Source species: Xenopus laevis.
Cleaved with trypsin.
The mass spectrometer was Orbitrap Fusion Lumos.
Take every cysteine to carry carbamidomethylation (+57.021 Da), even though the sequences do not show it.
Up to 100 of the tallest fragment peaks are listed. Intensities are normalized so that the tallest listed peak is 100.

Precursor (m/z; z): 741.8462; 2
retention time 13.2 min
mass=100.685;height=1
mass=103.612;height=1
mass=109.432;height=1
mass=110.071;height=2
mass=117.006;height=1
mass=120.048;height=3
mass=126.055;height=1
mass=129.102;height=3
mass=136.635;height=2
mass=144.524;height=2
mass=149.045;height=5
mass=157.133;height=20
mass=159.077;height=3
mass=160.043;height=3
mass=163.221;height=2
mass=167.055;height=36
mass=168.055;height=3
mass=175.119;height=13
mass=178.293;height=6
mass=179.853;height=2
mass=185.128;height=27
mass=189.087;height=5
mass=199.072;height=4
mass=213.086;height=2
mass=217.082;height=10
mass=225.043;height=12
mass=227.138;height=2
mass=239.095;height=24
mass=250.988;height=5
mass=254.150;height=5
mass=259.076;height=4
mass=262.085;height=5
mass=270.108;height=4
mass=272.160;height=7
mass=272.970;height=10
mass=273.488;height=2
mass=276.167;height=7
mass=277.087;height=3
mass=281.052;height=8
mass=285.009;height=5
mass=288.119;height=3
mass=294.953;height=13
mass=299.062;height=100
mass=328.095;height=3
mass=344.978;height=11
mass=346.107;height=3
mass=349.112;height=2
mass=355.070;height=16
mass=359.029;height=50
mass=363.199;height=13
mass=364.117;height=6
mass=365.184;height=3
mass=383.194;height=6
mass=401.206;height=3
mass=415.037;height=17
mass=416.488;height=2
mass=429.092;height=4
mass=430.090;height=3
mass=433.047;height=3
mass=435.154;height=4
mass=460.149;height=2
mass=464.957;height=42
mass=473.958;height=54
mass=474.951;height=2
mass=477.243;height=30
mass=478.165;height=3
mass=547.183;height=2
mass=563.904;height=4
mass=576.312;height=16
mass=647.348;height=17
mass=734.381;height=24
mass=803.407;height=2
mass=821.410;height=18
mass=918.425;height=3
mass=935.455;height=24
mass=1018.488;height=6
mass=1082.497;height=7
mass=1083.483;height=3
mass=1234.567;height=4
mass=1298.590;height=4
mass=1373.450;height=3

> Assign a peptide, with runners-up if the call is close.
LASEM[Oxidation]NSSAVNSTR
Assignment confidence: firm, 99%

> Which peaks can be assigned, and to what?
477.243 is y4, 185.128 is b2, 935.455 is y9, 734.381 is y7, 157.133 is a2, 821.410 is y8, 647.348 is y6, 576.312 is y5, 363.199 is y3, 175.119 is y1, 276.167 is y2, 272.160 is b3, 1082.497 is y10, 1018.488 is y10-64, 364.117 is int. SEM[Oxidation], 383.194 is b4-18, 254.150 is b3-18, 270.108 is int. ASE-18, 435.154 is int. ASEM[Oxidation], 1234.567 is y12-64, 401.206 is b4, 288.119 is int. ASE, 918.425 is y9-17, 346.107 is int. SEM[Oxidation]-18, 803.407 is y8-18